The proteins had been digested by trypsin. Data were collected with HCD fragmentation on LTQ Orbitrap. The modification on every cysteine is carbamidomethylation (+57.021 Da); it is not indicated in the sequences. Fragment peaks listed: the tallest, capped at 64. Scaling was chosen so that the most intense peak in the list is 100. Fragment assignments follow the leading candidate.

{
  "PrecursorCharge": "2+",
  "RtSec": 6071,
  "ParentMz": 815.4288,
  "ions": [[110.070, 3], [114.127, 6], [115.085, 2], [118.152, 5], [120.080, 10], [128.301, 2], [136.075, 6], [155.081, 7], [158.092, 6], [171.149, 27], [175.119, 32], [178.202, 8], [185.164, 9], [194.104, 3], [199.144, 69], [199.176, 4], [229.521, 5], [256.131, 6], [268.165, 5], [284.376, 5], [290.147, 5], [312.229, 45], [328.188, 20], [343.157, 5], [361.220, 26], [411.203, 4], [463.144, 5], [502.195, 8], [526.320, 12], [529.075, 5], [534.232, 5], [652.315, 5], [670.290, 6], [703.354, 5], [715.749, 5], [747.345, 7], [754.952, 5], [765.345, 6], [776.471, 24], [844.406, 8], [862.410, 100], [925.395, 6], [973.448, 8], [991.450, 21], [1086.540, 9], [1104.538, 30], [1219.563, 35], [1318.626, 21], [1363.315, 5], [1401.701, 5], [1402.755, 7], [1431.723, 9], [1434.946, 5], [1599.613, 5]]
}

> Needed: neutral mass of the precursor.
(m/z − 1.00728) × 2 = 1628.843 Da.

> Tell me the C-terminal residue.
It is arginine (R).

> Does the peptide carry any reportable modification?
Yes, dimethylation on the N-terminus.

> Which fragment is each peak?
175.119 = y1+, 361.220 = y3+, 862.410 = y8+, 991.450 = y9+, 1104.538 = y10+, 1219.563 = y11+, 1318.626 = y12+, 1431.723 = y13+, 199.144 = b2+, 312.229 = b3+, 526.320 = b5+, 158.092 = y1-NH3+, 747.345 = y7-H2O+, 844.406 = y8-H2O+, 973.448 = y9-H2O+, 171.149 = a2+, 155.081 = internal-PG, 256.131 = internal-PGT, 328.188 = internal-LVD, 502.195 = internal-PGTMD

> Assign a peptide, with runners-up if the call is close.
[Dimethyl]-AVLVDLEPGTMDSVR
ID confidence: probable, 90%

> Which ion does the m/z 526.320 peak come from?
The signal at m/z 526.320 is annotated b5+: the first 5 residues (AVLVD), charge 1+.

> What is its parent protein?
Tubulin beta-4A chain (Tubb4a, Q9D6F9), residues 63 to 77 (other genes whose proteins hold it: 1).

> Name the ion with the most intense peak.
Assignment for m/z 862.410: y8+, i.e. the last 8 residues (PGTMDSVR), charge 1+.

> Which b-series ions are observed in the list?
b2, b3 and b5.